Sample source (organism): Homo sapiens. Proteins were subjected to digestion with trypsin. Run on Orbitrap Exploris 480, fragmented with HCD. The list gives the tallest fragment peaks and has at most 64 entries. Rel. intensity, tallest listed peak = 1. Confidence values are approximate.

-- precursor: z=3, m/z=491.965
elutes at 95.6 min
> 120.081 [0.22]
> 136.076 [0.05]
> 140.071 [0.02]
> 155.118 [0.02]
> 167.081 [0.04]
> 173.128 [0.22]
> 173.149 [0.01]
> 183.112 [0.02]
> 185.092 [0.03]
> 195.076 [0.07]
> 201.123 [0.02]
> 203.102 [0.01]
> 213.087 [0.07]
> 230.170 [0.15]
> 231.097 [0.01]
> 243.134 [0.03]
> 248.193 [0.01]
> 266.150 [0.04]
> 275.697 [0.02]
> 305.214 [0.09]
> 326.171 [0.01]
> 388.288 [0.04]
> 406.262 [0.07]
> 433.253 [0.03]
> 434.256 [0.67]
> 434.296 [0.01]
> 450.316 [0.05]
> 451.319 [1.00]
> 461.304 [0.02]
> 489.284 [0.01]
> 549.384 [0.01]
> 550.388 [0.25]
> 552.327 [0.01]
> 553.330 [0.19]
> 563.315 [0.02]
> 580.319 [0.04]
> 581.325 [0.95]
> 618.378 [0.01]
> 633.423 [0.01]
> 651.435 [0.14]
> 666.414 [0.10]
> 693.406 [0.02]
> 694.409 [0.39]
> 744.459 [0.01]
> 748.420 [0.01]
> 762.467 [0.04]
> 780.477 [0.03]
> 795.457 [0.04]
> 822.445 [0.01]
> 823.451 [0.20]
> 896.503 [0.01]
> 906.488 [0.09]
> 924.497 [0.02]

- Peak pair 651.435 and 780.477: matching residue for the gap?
  The peaks are 129.042 apart, matching glutamate (E) with residue mass 129.043.

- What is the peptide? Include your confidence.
  (+304.21)-EFLETVK(+304.21) (almost certain, 99%)

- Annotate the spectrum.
  451.319 y1, 550.388 y2, 275.697 y2²⁺, 651.435 y3, 780.477 y4, 434.256 b1, 581.325 b2, 694.409 b3, 823.451 b4, 924.497 b5, 434.296 y1-NH3, 633.423 y3-H2O, 762.467 y4-H2O, 563.315 b2-H2O, 906.488 b5-H2O, 406.262 a1, 553.330 a2, 666.414 a3, 795.457 a4, 896.503 a5, 173.128 internal-TV-CO, 183.112 internal-TV-H2O, 201.123 internal-TV, 203.102 internal-ET-CO, 213.087 internal-ET-H2O, 231.097 internal-ET, 243.134 internal-LE, 120.081 immonium F, 305.214 whole tag

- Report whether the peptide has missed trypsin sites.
  There are none.

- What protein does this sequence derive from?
  Core histone macro-H2A.2 (MACROH2A2, Q9P0M6), residues 240 to 246.

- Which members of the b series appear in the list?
  b1, b2, b3, b4 and b5.

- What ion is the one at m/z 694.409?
  That peak, m/z 694.409, is b3: the first 3 residues (EFL), charge 1+.